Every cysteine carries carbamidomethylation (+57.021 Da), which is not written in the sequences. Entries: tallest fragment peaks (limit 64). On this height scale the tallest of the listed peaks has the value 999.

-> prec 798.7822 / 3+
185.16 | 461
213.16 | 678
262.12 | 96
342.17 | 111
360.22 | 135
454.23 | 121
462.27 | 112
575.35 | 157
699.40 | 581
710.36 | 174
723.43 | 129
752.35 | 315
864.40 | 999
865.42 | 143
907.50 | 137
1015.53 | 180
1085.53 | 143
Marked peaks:
* 213.16 = b2
* 699.40 = y6
* 185.16 = a2
* 1015.53 = y9
* 575.35 = internal-PPGPLI
* 360.22 = b3
* 454.23 = internal-PLEN
* 462.27 = internal-PPGPL
* 262.12 = internal-FN
Peptide: VIFPPGPLIFNALNTTPLENVK (tentative)
Observed mass: 2393.325 Da

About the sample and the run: The sample originates from Pseudomonas aeruginosa PAO1. Protein digestion was performed with trypsin. Acquisition was done on Q Exactive.